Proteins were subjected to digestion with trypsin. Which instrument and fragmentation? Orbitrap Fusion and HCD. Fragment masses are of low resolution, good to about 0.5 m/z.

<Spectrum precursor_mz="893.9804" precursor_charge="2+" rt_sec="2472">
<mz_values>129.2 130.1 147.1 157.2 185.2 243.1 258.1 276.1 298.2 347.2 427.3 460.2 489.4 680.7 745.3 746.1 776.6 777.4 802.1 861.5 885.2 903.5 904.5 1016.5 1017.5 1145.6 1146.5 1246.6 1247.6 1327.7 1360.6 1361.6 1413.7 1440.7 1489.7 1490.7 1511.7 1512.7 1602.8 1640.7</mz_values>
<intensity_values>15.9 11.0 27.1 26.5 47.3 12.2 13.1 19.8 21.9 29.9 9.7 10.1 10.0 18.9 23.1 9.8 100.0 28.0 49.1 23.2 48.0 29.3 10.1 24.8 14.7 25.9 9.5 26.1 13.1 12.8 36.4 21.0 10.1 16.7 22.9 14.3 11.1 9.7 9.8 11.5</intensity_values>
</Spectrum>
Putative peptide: ALLENTELSAREIAEK
How sure: confident, 99%
Could also be: -
PTMs: none | Formula: C76H131N21O28 | Precursor mass error: -0.6 ppm | Matched intensity: 77% | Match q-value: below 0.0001 | Measured neutral mass: 1785.946 Da | Stretches of unproven order: A1-L2, S9-E12
Peak annotations: 129.2 [y1-H2O], 147.1 [y1], 157.2 [a2], 185.2 [b2], 258.1 [y2-H2O], 276.1 [y2], 298.2 [b3], 347.2 [y3], 427.3 [b4], 460.2 [y4], 680.7 [y12++], 745.3 [y6 or y13++], 802.1 [y14++], 885.2 [prec-H2O++], 903.5 [y8], 904.5 [y8 M+1], 1016.5 [y9], 1017.5 [y9 M+1], 1145.6 [y10], 1146.5 [y10 M+1], 1246.6 [y11], 1247.6 [y11 M+1], 1327.7 [b12], 1360.6 [y12], 1361.6 [y12 M+1], 1440.7 [b13], 1489.7 [y13], 1490.7 [y13 M+1], 1511.7 [b14], 1512.7 [b14 M+1], 1602.8 [y14], 1640.7 [b15]